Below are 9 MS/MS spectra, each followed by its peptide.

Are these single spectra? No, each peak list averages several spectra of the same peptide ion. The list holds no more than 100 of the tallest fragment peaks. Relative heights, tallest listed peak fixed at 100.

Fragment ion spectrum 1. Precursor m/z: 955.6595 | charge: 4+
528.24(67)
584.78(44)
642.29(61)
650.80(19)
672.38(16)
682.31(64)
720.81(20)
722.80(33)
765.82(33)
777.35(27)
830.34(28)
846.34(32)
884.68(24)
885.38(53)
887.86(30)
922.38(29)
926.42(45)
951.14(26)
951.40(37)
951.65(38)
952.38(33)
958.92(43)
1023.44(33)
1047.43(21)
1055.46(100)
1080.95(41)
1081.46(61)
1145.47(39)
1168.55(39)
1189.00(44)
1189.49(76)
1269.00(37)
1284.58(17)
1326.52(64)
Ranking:
- AESVHGTPFEIDC(+57.02)SEDEFSEYDEKGEC(+57.02)PVELSK 90%
Mods: carbamidomethylation on C13 and carbamidomethylation on C27
Matched intensity: 92%
Assigned peaks: b10 = 1055.46; y20(2+) isotope = 1189.49; b10(2+) = 528.24; y22(2+) = 1326.52; b7 = 682.31; b12(2+) = 642.29; y18(2+) isotope = 1081.46; y15(2+) = 885.38; b9 = 926.42; y20(2+) = 1189.00; b11(2+) = 584.78; y16(2+) = 958.92; y18(2+) = 1080.95; b11 = 1168.55; y19(2+) = 1145.47; prec-17(4+) isotope = 951.65; y21(2+) = 1269.00; prec-17(4+) = 951.40; b14(2+) = 765.82; y17(2+) = 1023.44; b17(2+) = 952.38; y21(3+) = 846.34; b16(2+) = 887.86; y23(3+) = 922.38; b15(2+) = 830.34; y13(2+) = 777.35; prec-18(4+) = 951.14; y22(3+) = 884.68; y6 = 672.38

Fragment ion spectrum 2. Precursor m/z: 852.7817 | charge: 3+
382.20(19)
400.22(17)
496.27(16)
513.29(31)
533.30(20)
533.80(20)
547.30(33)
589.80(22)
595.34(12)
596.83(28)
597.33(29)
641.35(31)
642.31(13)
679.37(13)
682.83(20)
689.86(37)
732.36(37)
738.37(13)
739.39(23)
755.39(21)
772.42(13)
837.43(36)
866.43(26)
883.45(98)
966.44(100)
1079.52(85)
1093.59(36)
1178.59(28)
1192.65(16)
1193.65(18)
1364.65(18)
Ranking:
- AAVSALQNQPIVN(+0.98)AVIDGDDIIYR 90%
Mods: deamidation on N13
Matched intensity: 77%
Assigned peaks: y8 = 966.44; b9 = 883.45; y9 = 1079.52; y13(2+) = 732.36; b11 = 1093.59; y15(2+) = 837.43; b6 = 513.29; b7 = 641.35; y10 = 1178.59; b9-17 = 866.43; y10(2+) = 589.80; b8 = 755.39; y12(2+) = 682.83; b5-18 = 382.20; y12 = 1364.65; b12 isotope = 1193.65; b5 = 400.22; b12 = 1192.65; internal-PIVN(+0.98)A = 496.27; y5 = 679.37; b8-17 = 738.37; internal-PIVN(+0.98)AV = 595.34

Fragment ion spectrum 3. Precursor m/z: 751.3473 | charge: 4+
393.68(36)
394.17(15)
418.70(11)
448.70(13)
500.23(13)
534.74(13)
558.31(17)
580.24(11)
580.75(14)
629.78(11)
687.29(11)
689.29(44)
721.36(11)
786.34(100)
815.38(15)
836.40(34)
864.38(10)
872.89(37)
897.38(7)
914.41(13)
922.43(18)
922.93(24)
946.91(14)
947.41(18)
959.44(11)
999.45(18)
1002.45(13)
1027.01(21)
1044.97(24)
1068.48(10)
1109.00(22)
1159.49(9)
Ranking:
- AHHLVYDYC(+57.02)VDTDRFPVQPPEC(+57.02)AGR 90%
Mods: carbamidomethylation on C9 and carbamidomethylation on C22
Matched intensity: 91%
Assigned peaks: y7 = 786.34; y6 = 689.29; y15(2+) = 872.89; y7(2+) = 393.68; b7 = 836.40; b17(2+) = 1044.97; y16(2+) isotope = 922.93; b18(2+) = 1109.00; y16(2+) = 922.43; b8 = 999.45; b15(2+) isotope = 947.41; b5 = 558.31; y7(2+) isotope = 394.17; y14(2+) = 815.38; b15(2+) = 946.91; b9(2+) isotope = 580.75; b8(2+) = 500.23; y8-18(2+) = 448.70; y17(2+) = 1002.45; y8 = 914.41; b11(2+) = 687.29; b6 = 721.36; b7(2+) = 418.70; b9(2+) = 580.24; b10(2+) = 629.78; b14-18(2+) = 864.38; b9 = 1159.49; y8-17 = 897.38

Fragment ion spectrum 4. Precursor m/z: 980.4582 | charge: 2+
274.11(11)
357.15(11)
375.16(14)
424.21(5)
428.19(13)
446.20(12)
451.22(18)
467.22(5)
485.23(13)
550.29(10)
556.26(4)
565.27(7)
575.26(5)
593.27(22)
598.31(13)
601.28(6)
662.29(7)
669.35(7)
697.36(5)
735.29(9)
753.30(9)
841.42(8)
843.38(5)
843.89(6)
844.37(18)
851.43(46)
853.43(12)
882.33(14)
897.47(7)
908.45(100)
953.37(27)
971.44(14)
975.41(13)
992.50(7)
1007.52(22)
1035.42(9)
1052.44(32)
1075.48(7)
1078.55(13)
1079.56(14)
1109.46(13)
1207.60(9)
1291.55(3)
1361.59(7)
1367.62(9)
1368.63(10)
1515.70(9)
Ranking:
- C(+57.02)LTAFC(+57.02)EAVGPGFVFER 99%
Mods: carbamidomethylation on C1 and carbamidomethylation on C6
Matched intensity: 74%
Assigned peaks: y8 = 908.45; y7 = 851.43; b9 = 1052.44; b8 = 953.37; y9 = 1007.52; b5 = 593.27; y3 = 451.22; y10 isotope = 1079.56; b7 = 882.33; prec-18(2+) = 971.44; b3 = 375.16; y10 = 1078.55; b4-18 = 428.19; b10 = 1109.46; b4 = 446.20; b3-18 = 357.15; b2 = 274.11; y12 isotope = 1368.63; y4 = 550.29; y12 = 1367.62; y11 = 1207.60; b6 = 753.30; b6-18 = 735.29; a5 = 565.27; y15(2+) = 843.89; b5-18 = 575.26; y5 = 697.36

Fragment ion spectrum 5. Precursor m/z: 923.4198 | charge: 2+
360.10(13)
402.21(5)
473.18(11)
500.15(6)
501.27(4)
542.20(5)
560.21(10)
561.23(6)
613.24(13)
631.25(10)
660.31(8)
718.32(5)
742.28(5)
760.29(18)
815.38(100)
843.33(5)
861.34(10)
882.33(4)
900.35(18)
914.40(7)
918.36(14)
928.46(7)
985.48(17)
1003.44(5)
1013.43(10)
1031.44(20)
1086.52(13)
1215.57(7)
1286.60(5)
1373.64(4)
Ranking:
- DDELSAETGIPGC(+57.02)VFVH 99%
Mods: carbamidomethylation on C13
Matched intensity: 96%
Assigned peaks: y7 = 815.38; b10 = 1031.44; b7 = 760.29; b9-18 = 900.35; y9 = 985.48; b9 = 918.36; b6-18 = 613.24; b3 = 360.10; y10 = 1086.52; b4 = 473.18; b10-18 = 1013.43; b6 = 631.25; b8 = 861.34; b5 = 560.21; internal-PGC(+57.02)VFV = 660.31; y8 = 928.46; prec-18(2+) = 914.40; y11 = 1215.57; b8-18 = 843.33; b5-18 = 542.20; a10 = 1003.44; y3 = 402.21; b7-18 = 742.28; y6 = 718.32; y12 = 1286.60; y13 = 1373.64; y4 = 501.27

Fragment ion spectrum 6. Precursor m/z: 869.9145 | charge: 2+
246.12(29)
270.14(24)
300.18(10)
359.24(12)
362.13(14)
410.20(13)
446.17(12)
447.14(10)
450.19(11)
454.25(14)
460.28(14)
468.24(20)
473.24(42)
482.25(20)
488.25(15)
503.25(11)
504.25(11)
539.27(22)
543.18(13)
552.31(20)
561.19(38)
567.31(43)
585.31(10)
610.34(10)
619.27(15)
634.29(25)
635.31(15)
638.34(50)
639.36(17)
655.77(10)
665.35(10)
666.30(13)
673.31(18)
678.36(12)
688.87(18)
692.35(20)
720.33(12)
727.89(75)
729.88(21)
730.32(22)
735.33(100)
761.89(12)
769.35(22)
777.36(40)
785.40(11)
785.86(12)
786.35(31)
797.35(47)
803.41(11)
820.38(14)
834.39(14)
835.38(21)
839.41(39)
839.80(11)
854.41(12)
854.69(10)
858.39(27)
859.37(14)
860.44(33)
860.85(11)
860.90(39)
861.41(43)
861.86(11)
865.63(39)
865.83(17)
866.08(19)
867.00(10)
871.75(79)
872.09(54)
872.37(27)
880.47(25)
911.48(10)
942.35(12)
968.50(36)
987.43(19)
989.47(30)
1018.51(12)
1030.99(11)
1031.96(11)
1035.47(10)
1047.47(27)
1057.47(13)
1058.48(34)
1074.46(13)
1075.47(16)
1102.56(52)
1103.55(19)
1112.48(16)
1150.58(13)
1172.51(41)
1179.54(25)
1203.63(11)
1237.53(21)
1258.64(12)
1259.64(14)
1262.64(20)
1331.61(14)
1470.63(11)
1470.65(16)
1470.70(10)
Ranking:
- APTPTVDSMFGFGAQGR 99%
Mods: none
Matched intensity: 24%
Assigned peaks: y14(2+) = 735.33; prec-17(2+) = 861.41; b6 = 567.31; y11 = 1172.51; y15-17(2+) = 777.36; y8 = 839.41; prec-18(2+) = 860.90; b10 = 1047.47; b3 = 270.14; b8 = 769.35; y7 = 692.35; b5 = 468.24; y6 = 635.31; y5 = 488.25; y16(2+) = 834.39; y10 = 1057.47; y15(2+) = 785.86

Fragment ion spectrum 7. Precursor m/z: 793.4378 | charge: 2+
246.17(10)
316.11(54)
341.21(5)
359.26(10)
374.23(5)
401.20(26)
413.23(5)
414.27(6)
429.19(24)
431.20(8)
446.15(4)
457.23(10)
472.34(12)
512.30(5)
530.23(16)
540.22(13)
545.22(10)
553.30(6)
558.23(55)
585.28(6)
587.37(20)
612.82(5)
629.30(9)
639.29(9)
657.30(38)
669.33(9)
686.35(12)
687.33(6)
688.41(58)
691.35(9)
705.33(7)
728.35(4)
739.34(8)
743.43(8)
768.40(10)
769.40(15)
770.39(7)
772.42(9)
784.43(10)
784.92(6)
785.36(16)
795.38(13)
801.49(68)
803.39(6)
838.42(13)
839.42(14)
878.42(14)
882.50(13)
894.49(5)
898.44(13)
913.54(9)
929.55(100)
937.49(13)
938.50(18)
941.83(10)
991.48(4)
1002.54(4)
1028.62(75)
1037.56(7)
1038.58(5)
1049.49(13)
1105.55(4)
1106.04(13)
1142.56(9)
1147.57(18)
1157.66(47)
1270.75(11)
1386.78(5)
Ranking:
- AEDLEVQLTDLLVK 99%
Mods: none
Matched intensity: 64%
Assigned peaks: y8 = 929.55; y9 = 1028.62; y7 = 801.49; y6 = 688.41; b5 = 558.23; b3 = 316.11; y10 = 1157.66; b6 = 657.30; a4 = 401.20; b4 = 429.19; y5 = 587.37; b7 = 785.36; a5 = 530.23; b5-18 = 540.22; b8 = 898.44; y4 = 472.34; y11 = 1270.75; internal-DLEV = 457.23; y3 = 359.26; b6-18 = 639.29; a6 = 629.30; internal-VQL = 341.21

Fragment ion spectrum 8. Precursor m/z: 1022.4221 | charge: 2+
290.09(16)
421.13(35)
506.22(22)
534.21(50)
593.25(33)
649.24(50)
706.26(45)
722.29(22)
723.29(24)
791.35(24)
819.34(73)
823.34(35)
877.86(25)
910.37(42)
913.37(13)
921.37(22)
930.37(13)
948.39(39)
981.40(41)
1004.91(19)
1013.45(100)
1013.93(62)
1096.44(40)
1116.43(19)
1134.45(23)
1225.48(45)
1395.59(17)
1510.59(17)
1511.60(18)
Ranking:
- DSSMLDGLEDASTEMDEAK 99%
Mods: none
Matched intensity: 78%
Assigned peaks: b8 = 819.34; b6 = 649.24; b5 = 534.21; b7 = 706.26; y11 = 1225.48; y8 = 910.37; y9 = 981.40; y10 = 1096.44; b9 = 948.39; b4 = 421.13; y7 = 823.34; y5 = 593.25; y16(2+) = 877.86; a8 = 791.35; b11 = 1134.45; y17(2+) = 921.37; a5 = 506.22; y6 = 722.29; b11-18 = 1116.43; y14 isotope = 1511.60; y14 = 1510.59; y13 = 1395.59; b3 = 290.09; b9-18 = 930.37

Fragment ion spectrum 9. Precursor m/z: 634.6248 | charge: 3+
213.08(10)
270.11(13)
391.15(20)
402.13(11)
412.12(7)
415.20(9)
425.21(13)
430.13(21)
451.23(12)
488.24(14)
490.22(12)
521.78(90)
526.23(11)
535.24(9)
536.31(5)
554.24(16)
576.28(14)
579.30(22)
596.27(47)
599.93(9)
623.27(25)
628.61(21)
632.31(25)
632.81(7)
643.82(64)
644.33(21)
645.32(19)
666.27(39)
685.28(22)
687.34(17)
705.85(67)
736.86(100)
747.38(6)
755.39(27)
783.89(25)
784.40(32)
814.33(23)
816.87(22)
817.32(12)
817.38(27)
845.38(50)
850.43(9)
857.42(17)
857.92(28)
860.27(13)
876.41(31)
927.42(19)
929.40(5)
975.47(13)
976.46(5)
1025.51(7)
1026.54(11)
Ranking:
- DPGC(+57.02)WEDPLQFRPER 90%
Mods: carbamidomethylation on C4
Matched intensity: 45%
Assigned peaks: y11(2+) = 736.86; y8(2+) = 521.78; y10(2+) = 643.82; y13(2+) = 845.38; y14(3+) = 596.27; y12(2+) isotope = 817.38; y9(2+) = 579.30; y12(2+) = 816.87; prec-18(3+) = 628.61; b4 = 430.13; y5-17 = 687.34; b3 = 270.11; b7 = 860.27; a4 = 402.13; b2 = 213.08; b4-18 = 412.12

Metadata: Taxon: Zea mays. The technique used to fragment the peptides was CID.